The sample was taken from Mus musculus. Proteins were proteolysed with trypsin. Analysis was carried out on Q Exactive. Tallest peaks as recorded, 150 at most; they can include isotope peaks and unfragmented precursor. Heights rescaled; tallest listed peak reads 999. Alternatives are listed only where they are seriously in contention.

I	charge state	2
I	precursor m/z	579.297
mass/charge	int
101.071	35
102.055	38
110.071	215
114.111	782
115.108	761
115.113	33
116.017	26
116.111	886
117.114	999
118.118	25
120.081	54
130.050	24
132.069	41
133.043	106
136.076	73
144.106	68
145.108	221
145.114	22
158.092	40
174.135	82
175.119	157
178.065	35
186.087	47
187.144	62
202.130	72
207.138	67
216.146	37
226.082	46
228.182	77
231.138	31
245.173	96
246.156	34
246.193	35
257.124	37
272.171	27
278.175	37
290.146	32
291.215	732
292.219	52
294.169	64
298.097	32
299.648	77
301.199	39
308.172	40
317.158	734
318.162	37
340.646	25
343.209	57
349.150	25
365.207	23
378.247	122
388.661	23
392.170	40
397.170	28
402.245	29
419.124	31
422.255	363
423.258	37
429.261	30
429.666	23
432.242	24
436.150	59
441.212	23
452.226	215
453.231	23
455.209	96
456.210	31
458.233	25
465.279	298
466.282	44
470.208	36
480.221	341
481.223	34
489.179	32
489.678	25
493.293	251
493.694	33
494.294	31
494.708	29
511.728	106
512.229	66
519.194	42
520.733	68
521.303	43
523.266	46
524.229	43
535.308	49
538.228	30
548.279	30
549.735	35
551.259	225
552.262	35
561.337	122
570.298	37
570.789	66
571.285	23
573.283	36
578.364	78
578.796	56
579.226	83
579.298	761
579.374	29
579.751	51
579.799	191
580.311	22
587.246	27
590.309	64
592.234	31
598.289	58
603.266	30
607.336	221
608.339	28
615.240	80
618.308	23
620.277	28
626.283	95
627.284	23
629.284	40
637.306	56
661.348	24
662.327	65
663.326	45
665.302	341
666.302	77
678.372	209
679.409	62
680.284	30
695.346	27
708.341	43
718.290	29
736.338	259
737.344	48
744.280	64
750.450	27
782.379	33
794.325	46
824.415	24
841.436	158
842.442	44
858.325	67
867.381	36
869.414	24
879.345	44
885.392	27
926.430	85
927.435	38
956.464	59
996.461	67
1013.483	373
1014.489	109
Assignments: y_1 291.215, y_2 422.255, y_3 493.293, y_4 607.336, y_5 678.372, y_6 841.436, y_7 956.464, b_1 202.130, b_2 317.158, b_3 480.221, b_4 551.259, b_5 665.302, b_6 736.338, b_7 867.381, y_4-17 590.309, y_5-17 661.348, y_6-17 824.415, a_1 174.135, a_3 452.226, a_4 523.266, a_5 637.306, a_6 708.341, precursor-17^2 570.789, precursor^2 579.298, internal-AN-28 158.092, internal-AN 186.087, internal-ANA 257.124, internal-YAN 349.150, imm(Y) 136.076, tag ion 145.108, reporter 114.111, reporter 115.108, reporter 115.113, reporter 116.111, reporter 117.114, reporter M+1 118.118, y_1 M+1 292.219, b_2 M+1 318.162, y_2 M+1 423.258, a_3 M+1 453.231, b_3 M+1 481.223, y_3 M+1 494.294, b_4 M+1 552.262, precursor^2 M+1 579.799, y_4 M+1 608.339, b_5 M+1 666.302, b_6 M+1 737.344, y_6 M+1 842.442
Peptide: [+144.1021]-GDYANAMK[+144.1021] - 0.99
Modifications: an iTRAQ 4-plex tag on the N-terminus and an iTRAQ 4-plex tag on K8
Elemental formula: C44[13C]6H80N12[15N]2O15S
Calculated monoisotopic mass: 1156.5790 Da
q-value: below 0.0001
Protein match: Tetratricopeptide repeat domain 39D (Ttc39d, Q0VF76)
Residues: 564-571
Neutral mass: 1156.579 Da
Residues the ladder does not order: none